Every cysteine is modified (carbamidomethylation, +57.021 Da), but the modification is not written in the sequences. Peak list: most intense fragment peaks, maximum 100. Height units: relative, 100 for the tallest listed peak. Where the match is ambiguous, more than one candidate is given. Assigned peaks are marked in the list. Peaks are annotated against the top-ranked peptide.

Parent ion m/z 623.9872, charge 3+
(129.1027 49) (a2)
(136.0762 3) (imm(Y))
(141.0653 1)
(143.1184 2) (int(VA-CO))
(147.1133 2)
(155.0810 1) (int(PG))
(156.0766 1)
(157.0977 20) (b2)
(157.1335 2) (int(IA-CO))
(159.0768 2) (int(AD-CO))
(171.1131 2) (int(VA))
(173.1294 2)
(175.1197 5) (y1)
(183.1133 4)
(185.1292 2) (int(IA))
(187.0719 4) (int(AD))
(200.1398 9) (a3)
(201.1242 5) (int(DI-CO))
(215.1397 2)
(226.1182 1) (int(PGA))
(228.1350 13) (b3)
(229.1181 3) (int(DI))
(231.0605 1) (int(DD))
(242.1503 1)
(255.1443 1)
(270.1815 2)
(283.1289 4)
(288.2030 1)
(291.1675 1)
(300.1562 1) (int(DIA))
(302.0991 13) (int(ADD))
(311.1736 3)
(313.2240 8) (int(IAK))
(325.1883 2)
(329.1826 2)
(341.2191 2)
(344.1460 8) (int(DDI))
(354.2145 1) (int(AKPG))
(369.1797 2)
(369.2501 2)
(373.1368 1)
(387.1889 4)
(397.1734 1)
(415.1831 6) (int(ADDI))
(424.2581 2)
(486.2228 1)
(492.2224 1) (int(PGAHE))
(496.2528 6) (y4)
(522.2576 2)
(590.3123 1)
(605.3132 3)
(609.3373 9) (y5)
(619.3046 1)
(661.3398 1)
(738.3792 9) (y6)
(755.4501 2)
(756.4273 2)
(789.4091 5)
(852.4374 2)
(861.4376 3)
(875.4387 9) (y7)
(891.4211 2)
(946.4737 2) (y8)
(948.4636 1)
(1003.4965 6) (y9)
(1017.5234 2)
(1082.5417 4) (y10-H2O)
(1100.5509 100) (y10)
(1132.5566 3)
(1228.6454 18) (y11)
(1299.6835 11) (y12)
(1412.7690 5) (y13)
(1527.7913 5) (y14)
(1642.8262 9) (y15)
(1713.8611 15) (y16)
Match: GVADDIAKPGAHELGYTR (confidence 0.99)
Elemental formula: C81H128N24O27 | Calculated mass: 1868.9381 Da | Precursor error: +0.9 ppm | Explained intensity: 84% | Bond coverage: 14 of 17 | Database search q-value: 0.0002 | From protein: Thermostable monoacylglycerol lipase (SRIMR7_30395, A0ABY3Z827) | Residues: 142-159 | Organism: Streptomyces rimosus | Order not fixed by the main ion series: G1-V2, G15-T17

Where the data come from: Species: Streptomyces rimosus subsp. rimosus. Recorded for this sample: material: cells. The proteins had been digested by trypsin. Instrument used: Q Exactive HF. The peak lists were processed by MaxQuant, which moves fragments of known charge to their 1+ m/z.